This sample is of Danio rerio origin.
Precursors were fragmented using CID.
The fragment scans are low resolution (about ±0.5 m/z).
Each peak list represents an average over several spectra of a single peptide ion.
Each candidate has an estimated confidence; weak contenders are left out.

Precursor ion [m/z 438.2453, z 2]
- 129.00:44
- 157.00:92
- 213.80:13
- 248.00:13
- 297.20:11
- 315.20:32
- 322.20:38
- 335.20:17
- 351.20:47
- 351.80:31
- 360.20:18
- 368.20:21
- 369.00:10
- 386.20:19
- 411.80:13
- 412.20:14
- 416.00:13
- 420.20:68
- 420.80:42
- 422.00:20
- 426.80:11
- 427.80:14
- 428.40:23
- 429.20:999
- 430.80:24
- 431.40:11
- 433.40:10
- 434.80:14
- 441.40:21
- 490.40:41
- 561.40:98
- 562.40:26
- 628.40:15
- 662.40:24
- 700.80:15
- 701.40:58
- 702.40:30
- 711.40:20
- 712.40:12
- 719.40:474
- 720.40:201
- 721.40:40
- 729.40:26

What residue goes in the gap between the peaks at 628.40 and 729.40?
The distance between the peaks is 101.00, which fits the residue mass of threonine (T), 101.05.

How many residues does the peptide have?
Peptide length = 9 residues.

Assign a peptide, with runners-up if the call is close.
1) GVGTAELTK [very high, 99%]

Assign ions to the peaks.
157.00: b(2)
315.20: b(4)
368.20: b(5)-H2O
429.20: precursor-H2O++
490.40: y(4)
561.40: y(5)
562.40: y(5) isotope
628.40: b(7)
662.40: y(6)
719.40: y(7)
720.40: y(7) isotope
729.40: b(8)

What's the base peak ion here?
Peak at m/z 429.20, assigned precursor-H2O++: the whole peptide after loss of water.

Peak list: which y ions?
y4, y5, y6 and y7.

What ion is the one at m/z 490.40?
You are looking at y(4) at m/z 490.40, which corresponds to the last 4 residues (ELTK), charge 1+.